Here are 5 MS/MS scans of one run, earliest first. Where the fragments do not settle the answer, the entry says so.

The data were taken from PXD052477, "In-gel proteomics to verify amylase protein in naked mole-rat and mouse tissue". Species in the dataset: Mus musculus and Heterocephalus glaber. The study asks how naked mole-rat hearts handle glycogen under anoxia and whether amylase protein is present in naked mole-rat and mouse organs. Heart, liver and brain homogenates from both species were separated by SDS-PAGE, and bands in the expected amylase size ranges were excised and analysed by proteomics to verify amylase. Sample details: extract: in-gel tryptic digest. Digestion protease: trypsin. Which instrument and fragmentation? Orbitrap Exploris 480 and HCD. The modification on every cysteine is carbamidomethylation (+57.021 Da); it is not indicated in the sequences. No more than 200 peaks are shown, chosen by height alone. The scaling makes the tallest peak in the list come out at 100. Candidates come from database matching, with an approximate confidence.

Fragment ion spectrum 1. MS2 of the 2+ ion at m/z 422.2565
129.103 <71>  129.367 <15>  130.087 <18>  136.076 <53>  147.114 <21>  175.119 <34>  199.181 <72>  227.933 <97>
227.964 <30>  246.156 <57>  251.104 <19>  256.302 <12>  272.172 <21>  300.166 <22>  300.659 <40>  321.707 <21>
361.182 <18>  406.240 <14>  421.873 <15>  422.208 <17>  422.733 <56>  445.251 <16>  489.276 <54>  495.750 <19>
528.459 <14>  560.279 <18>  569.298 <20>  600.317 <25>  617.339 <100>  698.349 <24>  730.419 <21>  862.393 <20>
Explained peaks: [(175.119, "y1+"), (246.156, "y2+"), (361.182, "y3+"), (489.276, "y4+"), (617.339, "y5+"), (730.419, "y6+"), (600.317, "y5-NH3+"), (300.166, "y5-H2O++"), (300.659, "y5-NH3++"), (199.181, "a2+")]
Interpretation: LLQKDAR
Conf.: 98%
Explained intensity: 42%
Cleavages seen: 6 of 6
Observed mass: 842.498 Da

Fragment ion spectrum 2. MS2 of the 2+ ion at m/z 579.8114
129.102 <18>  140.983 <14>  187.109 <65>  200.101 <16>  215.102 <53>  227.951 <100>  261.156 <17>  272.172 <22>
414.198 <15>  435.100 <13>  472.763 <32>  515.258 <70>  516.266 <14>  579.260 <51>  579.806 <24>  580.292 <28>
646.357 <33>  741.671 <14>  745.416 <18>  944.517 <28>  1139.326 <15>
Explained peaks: [(261.156, "y2+"), (646.357, "y5+"), (745.416, "y6+"), (944.517, "y8+"), (472.763, "y8++"), (215.102, "b2+"), (414.198, "b4+"), (129.102, "y1-H2O+"), (187.109, "a2+"), (579.806, "precursor++")]
Interpretation: DVAQVKQENK
Conf.: 90%
Explained intensity: 46%
Cleavages seen: 4 of 9
Observed mass: 1157.608 Da

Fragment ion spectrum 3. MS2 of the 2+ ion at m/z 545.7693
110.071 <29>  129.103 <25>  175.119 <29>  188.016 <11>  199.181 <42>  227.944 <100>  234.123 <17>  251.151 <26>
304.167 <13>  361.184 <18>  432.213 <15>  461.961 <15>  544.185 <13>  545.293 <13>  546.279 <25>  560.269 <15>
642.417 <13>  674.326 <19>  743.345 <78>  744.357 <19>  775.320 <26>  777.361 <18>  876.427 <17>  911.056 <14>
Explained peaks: none made
Interpretation: unknown
Observed mass: 1089.524 Da

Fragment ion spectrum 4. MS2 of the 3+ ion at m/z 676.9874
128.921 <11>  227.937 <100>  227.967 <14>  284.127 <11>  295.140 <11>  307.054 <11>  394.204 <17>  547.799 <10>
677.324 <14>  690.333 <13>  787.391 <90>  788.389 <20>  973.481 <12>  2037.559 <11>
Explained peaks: [(690.333, "y6+"), (787.391, "y7+"), (394.204, "y7++"), (973.481, "y9+"), (284.127, "b3-H2O+"), (788.389, "y7+ M+1")]
Interpretation: DSVQQEGSPQSVPSQQAEK
Conf.: 60%
Observed mass: 2027.940 Da

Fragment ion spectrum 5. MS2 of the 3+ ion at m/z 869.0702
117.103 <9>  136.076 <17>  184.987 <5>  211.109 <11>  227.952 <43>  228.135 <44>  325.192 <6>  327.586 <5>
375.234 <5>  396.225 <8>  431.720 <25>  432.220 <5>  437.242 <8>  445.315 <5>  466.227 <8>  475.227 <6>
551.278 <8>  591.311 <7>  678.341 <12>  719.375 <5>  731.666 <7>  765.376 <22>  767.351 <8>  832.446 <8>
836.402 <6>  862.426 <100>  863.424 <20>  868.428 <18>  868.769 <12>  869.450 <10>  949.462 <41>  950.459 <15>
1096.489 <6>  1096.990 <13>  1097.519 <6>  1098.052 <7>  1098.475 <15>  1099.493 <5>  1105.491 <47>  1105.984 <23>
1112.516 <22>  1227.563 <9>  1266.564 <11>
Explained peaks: [(375.234, "y3+"), (591.311, "y5+"), (678.341, "y6+"), (765.376, "y7+"), (862.426, "y8+"), (431.720, "y8++"), (949.462, "y9+"), (475.227, "y9++"), (1112.516, "y10+"), (1227.563, "y11+"), (1105.491, "y20++"), (228.135, "b2+"), (325.192, "b3+"), (396.225, "b4+"), (719.375, "b7+"), (832.446, "b8+"), (466.227, "y9-H2O++"), (1096.489, "y20-H2O++"), (1096.990, "y20-NH3++"), (211.109, "b2-NH3+"), (437.242, "internal-PPEL"), (136.076, "imm. Y"), (432.220, "y8++ M+1"), (863.424, "y8+ M+1"), (950.459, "y9+ M+1"), (1105.984, "y20++ M+1")]
Interpretation: VQPAPPELNSESEDYSPSSSETVR
Conf.: 99%
Explained intensity: 73%
Cleavages seen: 13 of 23
Observed mass: 2604.189 Da